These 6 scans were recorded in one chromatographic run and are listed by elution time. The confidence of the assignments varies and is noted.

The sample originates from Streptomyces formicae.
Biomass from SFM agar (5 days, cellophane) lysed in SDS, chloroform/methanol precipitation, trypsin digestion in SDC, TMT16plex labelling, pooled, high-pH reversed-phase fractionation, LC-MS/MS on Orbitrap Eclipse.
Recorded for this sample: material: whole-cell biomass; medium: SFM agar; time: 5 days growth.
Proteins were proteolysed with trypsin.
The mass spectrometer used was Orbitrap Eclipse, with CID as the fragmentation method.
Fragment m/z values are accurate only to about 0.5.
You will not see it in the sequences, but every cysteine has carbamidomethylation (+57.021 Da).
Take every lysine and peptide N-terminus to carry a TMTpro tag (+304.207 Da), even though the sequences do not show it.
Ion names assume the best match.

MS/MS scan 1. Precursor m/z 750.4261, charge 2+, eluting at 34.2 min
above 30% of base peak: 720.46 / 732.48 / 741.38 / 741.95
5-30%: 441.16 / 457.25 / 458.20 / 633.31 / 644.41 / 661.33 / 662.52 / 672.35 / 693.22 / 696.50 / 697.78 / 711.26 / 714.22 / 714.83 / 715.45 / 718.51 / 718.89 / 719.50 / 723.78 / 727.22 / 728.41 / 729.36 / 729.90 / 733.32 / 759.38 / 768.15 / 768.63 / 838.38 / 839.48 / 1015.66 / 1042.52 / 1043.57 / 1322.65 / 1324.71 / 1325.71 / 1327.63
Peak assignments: y4 (457.25), a3 (633.31), b3-NH3 (644.41), b3 (661.33), y8 (741.38), y9 (838.38), b8 (1042.52), b11 (1324.71)
Match: AREPGGAVPGQR picked at isotope +1
Estimated confidence: more likely than not, 70%
Other candidates: anything else (less likely, 30%)

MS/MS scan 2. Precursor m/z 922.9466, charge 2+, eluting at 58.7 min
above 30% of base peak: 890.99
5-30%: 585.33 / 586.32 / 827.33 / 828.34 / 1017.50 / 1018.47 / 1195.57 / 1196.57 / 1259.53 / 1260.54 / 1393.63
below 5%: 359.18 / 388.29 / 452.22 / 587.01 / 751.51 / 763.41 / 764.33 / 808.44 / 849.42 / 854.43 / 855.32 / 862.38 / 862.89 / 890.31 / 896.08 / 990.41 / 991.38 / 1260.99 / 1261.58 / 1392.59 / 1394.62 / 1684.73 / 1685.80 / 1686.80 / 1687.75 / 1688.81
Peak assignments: b1 (452.22), y5 (585.33), b4 (827.33), b5 (990.41), y9 (1017.50), b8 (1259.53)
Match: M[Oxidation]PYDYPGDPELAR picked at isotope +1
Estimated confidence: more likely than not, 80%
Other candidates: anything else (less likely, 20%)

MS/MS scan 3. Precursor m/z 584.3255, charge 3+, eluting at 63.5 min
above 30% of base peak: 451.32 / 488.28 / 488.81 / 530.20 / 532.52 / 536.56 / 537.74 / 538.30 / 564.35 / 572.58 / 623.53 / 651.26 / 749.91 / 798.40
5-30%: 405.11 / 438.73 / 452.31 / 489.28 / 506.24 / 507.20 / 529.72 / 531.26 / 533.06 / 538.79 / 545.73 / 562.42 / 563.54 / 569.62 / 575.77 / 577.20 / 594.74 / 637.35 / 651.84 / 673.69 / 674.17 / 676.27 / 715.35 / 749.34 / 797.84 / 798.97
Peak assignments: y3 (405.11), b7 2+ (488.28), y4 (506.24), b8 2+ (538.30), y5 (577.20), y6 (676.27)
Match: NADTAVVVVATTER picked at isotope +1
Estimated confidence: less likely, 20%
Other candidates: EFPVVVITSNGER (less likely, 20%); anything else (about even, 60%)

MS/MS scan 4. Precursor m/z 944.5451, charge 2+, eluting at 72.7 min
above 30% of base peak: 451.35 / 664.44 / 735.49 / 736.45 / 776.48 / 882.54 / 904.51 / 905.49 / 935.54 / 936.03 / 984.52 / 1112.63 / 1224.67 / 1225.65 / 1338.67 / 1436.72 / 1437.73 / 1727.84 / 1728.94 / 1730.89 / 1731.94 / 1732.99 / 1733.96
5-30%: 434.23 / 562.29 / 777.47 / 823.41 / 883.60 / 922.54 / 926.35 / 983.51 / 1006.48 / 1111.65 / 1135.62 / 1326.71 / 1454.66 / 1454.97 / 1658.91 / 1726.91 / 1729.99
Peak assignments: b1 (434.23), y1 (451.35), b2 (562.29), y3 (664.44), y4 (735.49), b4 (776.48), b4 isotope (777.47), y5 (882.54), y5 isotope (883.60), b5 (905.49), precursor-H2O 2+ (935.54), y6 (983.51), b6 (1006.48), y7 (1112.63), b7-H2O (1135.62), b8 (1224.67), y9 (1326.71), b9 (1338.67), b10 (1437.73), y10 (1454.66)
Match: EQTLQ[Deamidated]TFANVK
Estimated confidence: highly likely, 90%
Modifications: deamidation on Q5; Formula: C72[13C]14H140N16[15N]4O26; From protein: Bona fide RidA/YjgF/TdcF/RutC subgroup (KY5_5130, A0A291QF16); Residues: 55-65

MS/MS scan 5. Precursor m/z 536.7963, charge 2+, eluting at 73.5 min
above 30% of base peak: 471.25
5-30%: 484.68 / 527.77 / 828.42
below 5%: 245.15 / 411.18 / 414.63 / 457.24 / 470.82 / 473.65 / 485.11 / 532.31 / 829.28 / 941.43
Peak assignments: y2 (245.15), precursor-H2O 2+ (527.77), b5 (828.42), b5 isotope (829.28), b6 (941.43)
Match: SSYGEIL
Estimated confidence: more likely than not, 75%
Other candidates: anything else (less likely, 25%)

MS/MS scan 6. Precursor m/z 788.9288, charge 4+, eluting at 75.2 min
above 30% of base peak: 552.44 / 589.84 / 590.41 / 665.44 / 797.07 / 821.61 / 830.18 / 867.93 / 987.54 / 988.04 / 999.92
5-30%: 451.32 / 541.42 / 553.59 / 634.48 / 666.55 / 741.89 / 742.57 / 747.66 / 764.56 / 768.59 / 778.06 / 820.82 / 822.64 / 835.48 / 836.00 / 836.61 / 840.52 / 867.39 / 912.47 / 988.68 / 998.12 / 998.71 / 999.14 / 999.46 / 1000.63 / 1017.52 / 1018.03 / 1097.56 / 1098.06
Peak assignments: y1 (451.32), y2 (552.44), y2 isotope (553.59), b7 2+ (589.84), b3 (634.48), y3 (665.44), y3 isotope (666.55), y11 2+ (741.89), b4 or y4-NH3 (747.66), y4 (764.56), b18 3+ (778.06), b19 3+ (797.07), y5 (821.61), y5 isotope (822.64), b20 3+ (830.18), b12 2+ (835.48), b21 3+ (867.93), b14 2+ (912.47), y16 2+ (988.04), b16 2+ (1018.03), b17 2+ (1097.56)
Match: TVEICRDGYASLPGPLCHGVITK picked at isotope +1
Estimated confidence: almost certain, 99%
Modifications: only the fixed ones; Formula: C126[13C]14H229N33[15N]4O40S2; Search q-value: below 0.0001; From protein: N-acetylmuramoyl-L-alanine amidase domain-containing protein (KY5_5376c, A0A291QFY1); Residues: 57-79